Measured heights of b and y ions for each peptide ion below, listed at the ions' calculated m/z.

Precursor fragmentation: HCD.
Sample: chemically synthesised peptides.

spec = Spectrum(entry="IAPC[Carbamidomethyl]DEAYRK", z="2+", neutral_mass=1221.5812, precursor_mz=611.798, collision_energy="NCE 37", mass=[147.113, 185.128, 303.214, 466.277, 471.211, 519.737, 537.314, 555.256, 666.357, 781.384, 941.415, 1038.467, 1109.504], y=[3, 12, 4, 6, 17, 100, 16, 8, 29, 50, 76, 46, 3], ion=["y1", "b2", "y2", "y3", "y7++", "y8++", "y4", "y9++", "y5", "y6", "y7", "y8", "y9"])

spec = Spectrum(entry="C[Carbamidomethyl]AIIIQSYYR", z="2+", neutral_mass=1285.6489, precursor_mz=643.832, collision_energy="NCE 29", mass=[175.119, 232.075, 338.182, 345.159, 458.243, 501.246, 588.278, 716.336, 829.420, 942.504, 1055.588, 1126.625], y=[9, 69, 3, 92, 18, 3, 19, 45, 94, 100, 53, 4], ion=["y1", "b2", "y2", "b3", "b4", "y3", "y4", "y5", "y6", "y7", "y8", "y9"])

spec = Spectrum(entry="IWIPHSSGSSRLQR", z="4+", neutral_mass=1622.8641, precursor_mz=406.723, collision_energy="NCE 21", mass=[175.119, 300.171, 324.187, 372.195, 402.228, 404.546, 442.241, 445.744, 489.260, 504.267, 557.789, 606.316], y=[2, 20, 3, 29, 13, 100, 39, 8, 19, 41, 9, 84], ion=["y1", "b2", "b5++", "y10+++", "y7++", "y11+++", "y12+++", "y8++", "y9++", "y13+++", "y10++", "y11++"])

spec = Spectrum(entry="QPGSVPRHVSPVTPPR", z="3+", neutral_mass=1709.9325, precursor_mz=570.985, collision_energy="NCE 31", mass=[175.119, 226.119, 333.700, 369.224, 377.216, 470.272, 495.280, 569.341, 573.331, 621.857, 666.393, 671.391, 714.907, 743.418, 753.425, 791.944, 852.494, 989.553], y=[9, 7, 39, 23, 7, 44, 2, 16, 4, 100, 94, 13, 4, 77, 52, 10, 4, 4], ion=["y1", "b2", "y6++", "y3", "y7++", "y4", "y9++", "y5", "y10++", "y11++", "y6", "y12++", "y13++", "y14++", "y7", "y15++", "y8", "y9"])

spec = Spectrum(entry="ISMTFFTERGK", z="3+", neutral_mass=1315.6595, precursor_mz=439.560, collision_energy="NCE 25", mass=[147.113, 201.123, 204.134, 295.666, 332.164, 360.235, 369.201, 433.212, 442.735, 489.278, 493.259, 558.779, 580.280, 585.784, 590.326, 602.295, 737.394, 884.462, 985.510], y=[1, 9, 1, 1, 1, 2, 3, 1, 9, 4, 23, 34, 1, 1, 14, 100, 18, 12, 9], ion=["y1", "b2", "y2", "y5++", "b3", "y3", "y6++", "b4", "y7++", "y4", "y8++", "y9++", "b5", "b10++", "y5", "y10++", "y6", "y7", "y8"])

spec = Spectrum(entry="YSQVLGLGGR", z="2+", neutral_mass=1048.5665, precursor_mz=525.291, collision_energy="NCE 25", mass=[175.119, 232.140, 251.103, 286.679, 289.162, 379.161, 400.243, 402.246, 443.759, 459.267, 478.230, 572.352, 591.314, 648.335, 671.420, 761.419, 799.478, 818.441, 886.510], y=[3, 4, 17, 2, 27, 31, 20, 13, 6, 99, 29, 100, 15, 4, 58, 4, 28, 1, 18], ion=["y1", "y2", "b2", "y6++", "y3", "b3", "y8++", "y4", "y9++", "y5", "b4", "y6", "b5", "b6", "y7", "b7", "y8", "b8", "y9"])

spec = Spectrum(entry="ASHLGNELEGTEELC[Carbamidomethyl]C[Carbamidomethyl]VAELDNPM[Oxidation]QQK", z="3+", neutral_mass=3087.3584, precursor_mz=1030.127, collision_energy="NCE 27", mass=[147.113, 275.171, 403.230, 647.318, 684.307, 709.326, 740.849, 761.361, 822.410, 876.388, 951.453, 989.472, 1008.474, 1118.515, 1189.552, 1238.565, 1288.620, 1367.607, 1448.651, 1480.691, 1640.722], y=[16, 8, 39, 90, 41, 14, 16, 61, 15, 94, 53, 61, 26, 61, 100, 25, 12, 33, 12, 49, 12], ion=["y1", "y2", "y3", "y5", "b13++", "b7", "b14++", "y6", "b8", "y7", "b9", "y8", "b10", "y9", "y10", "b12", "y11", "b13", "y12", "b14", "b15"])

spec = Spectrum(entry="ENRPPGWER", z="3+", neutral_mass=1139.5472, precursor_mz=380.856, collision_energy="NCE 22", mass=[175.119, 245.624, 249.127, 304.162, 322.661, 371.188, 400.194, 449.238, 490.241, 497.247, 506.260, 547.262, 644.315, 651.321, 741.368], y=[13, 12, 1, 40, 14, 12, 3, 23, 70, 4, 29, 100, 53, 1, 1], ion=["y1", "y3++", "b4++", "y2", "y5++", "y6++", "b3", "y7++", "y3", "b4", "y8++", "y4", "y5", "b6", "y6"])

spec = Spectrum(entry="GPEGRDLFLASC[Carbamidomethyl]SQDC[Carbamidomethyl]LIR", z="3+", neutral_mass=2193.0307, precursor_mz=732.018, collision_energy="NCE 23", mass=[155.081, 175.119, 288.203, 401.287, 402.705, 436.717, 446.221, 493.259, 526.237, 528.777, 561.318, 569.753, 572.293, 605.271, 652.309, 661.813, 676.345, 695.825, 725.358, 735.347, 759.854, 804.403, 817.367, 891.435, 953.925, 985.510, 1010.467, 1051.466, 1056.547, 1138.498, 1143.579, 1209.535, 1322.619], y=[4, 52, 29, 7, 5, 8, 17, 48, 37, 70, 24, 50, 35, 32, 21, 22, 50, 20, 15, 13, 20, 39, 19, 100, 15, 52, 37, 47, 54, 77, 15, 41, 5], ion=["b2", "y1", "y2", "y3", "y6++", "b8++", "y7++", "b9++", "y8++", "b10++", "y4", "y9++", "b11++", "y10++", "b12++", "y11++", "y5", "b13++", "b7", "y12++", "b14++", "y6", "b15++", "y7", "b17++", "b9", "b18++", "y8", "b10", "y9", "b11", "y10", "y11"])